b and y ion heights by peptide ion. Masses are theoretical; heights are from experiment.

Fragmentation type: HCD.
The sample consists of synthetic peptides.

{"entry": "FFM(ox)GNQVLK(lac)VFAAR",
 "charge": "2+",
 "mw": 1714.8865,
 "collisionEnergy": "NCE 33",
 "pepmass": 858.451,
 "m_z": [175.119, 246.156, 295.144, 317.193, 442.180, 464.262, 563.330, 613.244, 763.446, 876.530, 975.599, 1103.657, 1217.700, 1274.722],
 "h": [71, 11, 17, 30, 10, 51, 55, 7, 49, 100, 82, 45, 23, 84],
 "assignment": ["y1", "y2", "b2", "y3", "b3", "y4", "y5", "b5", "y6", "y7", "y8", "y9", "y10", "y11"]}

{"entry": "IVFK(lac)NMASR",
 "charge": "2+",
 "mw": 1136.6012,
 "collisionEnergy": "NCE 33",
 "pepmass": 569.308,
 "m_z": [175.119, 213.160, 262.151, 333.188, 360.228, 389.697, 463.232, 464.229, 512.766, 560.344, 578.271, 778.388, 876.465, 925.456, 1024.524],
 "h": [8, 21, 4, 7, 1, 3, 12, 7, 1, 1, 41, 33, 1, 100, 15],
 "assignment": ["y1", "b2", "y2", "y3", "b3", "y6^2+", "y7^2+", "y4", "y8^2+", "b4", "y5", "y6", "b7", "y7", "y8"]}

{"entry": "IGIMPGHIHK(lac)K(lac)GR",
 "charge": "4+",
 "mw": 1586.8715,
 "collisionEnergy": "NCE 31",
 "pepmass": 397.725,
 "m_z": [171.113, 175.119, 232.140, 284.197, 316.690, 340.530, 385.219, 386.215, 391.888, 432.257, 435.568, 441.761, 492.270, 510.291, 512.290, 538.802, 569.312, 578.818, 587.328, 632.373, 652.848, 769.432, 882.516, 1019.574, 1076.596, 1173.649],
 "h": [21, 100, 2, 1, 1, 2, 3, 1, 18, 3, 8, 1, 3, 7, 1, 14, 6, 2, 68, 5, 16, 14, 7, 1, 1, 1],
 "assignment": ["b2", "y1", "y2", "b3", "y4^2+", "y7^3+", "y5^2+", "b10^3+", "y9^3+", "y3", "y10^3+", "y6^2+", "y12^3+", "y7^2+", "b5", "y8^2+", "b6", "b10^2+", "y9^2+", "y4", "y10^2+", "y5", "y6", "y7", "y8", "y9"]}

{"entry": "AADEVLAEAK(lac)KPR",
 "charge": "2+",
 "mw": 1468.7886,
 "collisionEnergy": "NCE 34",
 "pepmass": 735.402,
 "m_z": [143.081, 175.119, 258.108, 272.172, 387.151, 400.267, 436.253, 486.219, 492.795, 542.330, 599.304, 600.383, 606.851, 664.364, 670.341, 671.420, 799.383, 800.462, 871.500, 984.584, 1083.652, 1212.695, 1327.722],
 "h": [7, 12, 23, 21, 28, 8, 3, 14, 7, 4, 5, 13, 4, 4, 3, 21, 3, 41, 81, 100, 22, 3, 3],
 "assignment": ["b2", "y1", "b3", "y2", "b4", "y3", "y7^2+", "b5", "y8^2+", "y9^2+", "b6", "y4", "y10^2+", "y11^2+", "b7", "y5", "b8", "y6", "y7", "y8", "y9", "y10", "y11"]}

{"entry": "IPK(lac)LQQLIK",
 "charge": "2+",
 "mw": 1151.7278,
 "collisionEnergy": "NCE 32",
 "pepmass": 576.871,
 "m_z": [147.113, 211.144, 260.197, 315.203, 326.705, 371.745, 373.281, 390.734, 411.260, 471.803, 501.340, 520.329, 524.344, 629.398, 652.403, 742.482, 780.461, 893.545, 942.598, 1006.630, 1039.651],
 "h": [18, 4, 8, 1, 1, 1, 2, 2, 10, 1, 2, 100, 2, 5, 3, 13, 15, 4, 12, 1, 8],
 "assignment": ["y1", "b2", "y2", "y5^2+", "b5^2+", "y6^2+", "y3", "b6^2+", "b3", "y7^2+", "y4", "y8^2+", "b4", "y5", "b5", "y6", "b6", "b7", "y7", "b8", "y8"]}

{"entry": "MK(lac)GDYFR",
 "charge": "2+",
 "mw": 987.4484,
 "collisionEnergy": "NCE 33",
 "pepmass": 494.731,
 "m_z": [175.119, 322.187, 332.164, 389.185, 429.211, 485.251, 504.212, 600.278, 657.299, 667.276, 857.415],
 "h": [16, 4, 8, 2, 9, 39, 1, 7, 100, 1, 46],
 "assignment": ["y1", "y2", "b2", "b3", "y6^2+", "y3", "b4", "y4", "y5", "b5", "y6"]}

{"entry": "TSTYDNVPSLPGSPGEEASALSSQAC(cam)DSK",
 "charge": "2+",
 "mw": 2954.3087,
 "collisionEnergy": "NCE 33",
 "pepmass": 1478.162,
 "m_z": [234.145, 349.172, 509.202, 568.225, 580.240, 682.268, 708.298, 781.336, 795.330, 818.860, 882.362, 939.413, 995.446, 1066.483, 1078.505, 1153.515, 1353.595, 1636.712, 1877.818],
 "h": [21, 26, 37, 13, 45, 33, 33, 100, 51, 19, 90, 30, 44, 47, 25, 36, 25, 57, 59],
 "assignment": ["y2", "y3", "y4", "b5", "y5", "b6", "y6", "b7", "y7", "y16^2+", "y8", "y19^2+", "y9", "y10", "b10", "y11", "y13", "y16", "y19"]}

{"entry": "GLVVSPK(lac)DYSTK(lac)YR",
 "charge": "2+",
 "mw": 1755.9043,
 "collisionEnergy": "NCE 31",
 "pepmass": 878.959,
 "m_z": [171.113, 175.119, 270.181, 338.182, 369.250, 456.282, 538.298, 639.346, 651.322, 694.838, 726.378, 850.449, 889.441, 1004.468, 1031.541, 1204.584, 1301.637, 1388.669, 1487.738],
 "h": [41, 20, 100, 9, 8, 14, 2, 10, 61, 13, 14, 1, 35, 36, 4, 4, 59, 63, 12],
 "assignment": ["b2", "y1", "b3", "y2", "b4", "b5", "y3", "y4", "y9^2+", "y10^2+", "y5", "y13^2+", "y6", "y7", "b9", "y8", "y9", "y10", "y11"]}

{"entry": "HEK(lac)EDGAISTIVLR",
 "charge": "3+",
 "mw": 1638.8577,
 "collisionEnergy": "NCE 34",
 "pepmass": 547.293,
 "m_z": [175.119, 250.681, 267.109, 288.203, 298.637, 356.151, 384.662, 387.271, 467.225, 500.355, 520.238, 596.267, 601.403, 688.435, 711.294, 768.316, 801.519, 839.353, 872.556, 952.437],
 "h": [22, 2, 6, 9, 3, 3, 4, 30, 7, 31, 2, 8, 33, 100, 5, 38, 15, 96, 1, 9],
 "assignment": ["y1", "y4^2+", "b2", "y2", "b4^2+", "b5^2+", "b6^2+", "y3", "b3", "y4", "b9^2+", "b4", "y5", "y6", "b5", "b6", "y7", "b7", "y8", "b8"]}

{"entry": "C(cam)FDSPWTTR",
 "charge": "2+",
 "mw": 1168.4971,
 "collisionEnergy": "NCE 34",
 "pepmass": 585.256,
 "m_z": [175.119, 276.167, 308.106, 330.677, 377.214, 423.133, 510.165, 563.294, 660.346, 747.378, 862.405, 1009.474],
 "h": [29, 6, 14, 6, 12, 20, 3, 13, 69, 62, 100, 17],
 "assignment": ["y1", "y2", "b2", "y5^2+", "y3", "b3", "b4", "y4", "y5", "y6", "y7", "y8"]}

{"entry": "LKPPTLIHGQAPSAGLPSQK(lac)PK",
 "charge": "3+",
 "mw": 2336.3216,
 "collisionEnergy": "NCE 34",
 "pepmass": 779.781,
 "m_z": [147.113, 242.186, 244.166, 378.716, 444.282, 591.330, 659.372, 756.425, 787.918, 844.460, 869.509, 926.531, 997.568, 1000.052, 1048.579, 1084.600, 1181.652, 1252.690, 1437.770, 1574.828],
 "h": [18, 11, 24, 14, 11, 10, 13, 100, 6, 15, 5, 21, 10, 11, 42, 12, 39, 7, 9, 7],
 "assignment": ["y1", "b2", "y2", "y6^2+", "y3", "y11^2+", "y5", "y6", "y15^2+", "y16^2+", "y7", "y8", "y9", "y19^2+", "y20^2+", "y10", "y11", "y12", "y14", "y15"]}